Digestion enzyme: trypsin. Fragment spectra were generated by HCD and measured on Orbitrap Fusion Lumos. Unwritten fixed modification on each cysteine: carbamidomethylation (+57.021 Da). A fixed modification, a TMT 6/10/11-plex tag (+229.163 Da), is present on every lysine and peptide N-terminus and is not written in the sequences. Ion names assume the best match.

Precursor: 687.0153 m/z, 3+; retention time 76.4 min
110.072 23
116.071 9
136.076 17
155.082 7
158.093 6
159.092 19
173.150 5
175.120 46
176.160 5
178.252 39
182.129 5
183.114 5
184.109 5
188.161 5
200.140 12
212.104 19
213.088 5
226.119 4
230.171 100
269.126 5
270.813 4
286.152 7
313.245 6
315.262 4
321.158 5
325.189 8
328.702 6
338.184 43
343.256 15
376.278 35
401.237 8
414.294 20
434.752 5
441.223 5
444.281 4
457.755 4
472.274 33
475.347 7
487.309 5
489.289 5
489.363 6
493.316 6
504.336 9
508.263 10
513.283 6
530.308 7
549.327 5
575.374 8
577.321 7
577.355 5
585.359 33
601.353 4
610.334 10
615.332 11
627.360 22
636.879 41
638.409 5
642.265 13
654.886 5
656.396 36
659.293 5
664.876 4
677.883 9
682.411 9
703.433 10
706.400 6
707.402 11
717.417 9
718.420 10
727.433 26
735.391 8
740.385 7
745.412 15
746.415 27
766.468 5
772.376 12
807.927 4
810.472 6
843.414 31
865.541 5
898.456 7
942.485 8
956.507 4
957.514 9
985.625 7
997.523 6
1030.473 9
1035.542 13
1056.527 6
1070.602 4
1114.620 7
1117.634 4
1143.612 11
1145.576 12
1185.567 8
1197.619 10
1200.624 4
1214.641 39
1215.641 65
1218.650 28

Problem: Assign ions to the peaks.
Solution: y1 +R = 175.12 | y3 +HE = 441.22 | y4 +W[Dioxidation] = 659.29 | y5 +L = 772.38 | y6 +A = 843.41 | y7 +V = 942.49 | y8 +N = 1056.53 | y9 +E = 1185.57 | b2 +GN = 401.24 | b3 +A = 472.27 | b4 +L = 585.36 | b5 +A = 656.40 | b6 +A = 727.43 | y1-NH3 = 158.09 | y2-H2O = 286.15 | y4-NH3 = 642.27 | b7-CH4SO = 810.47 | a3 = 444.28 | immonium H = 110.07 | immonium W = 159.09 | whole tag = 230.17

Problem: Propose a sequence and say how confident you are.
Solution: GNALAAM[Oxidation]ENVALW[Dioxidation]HER
Probability: 0.90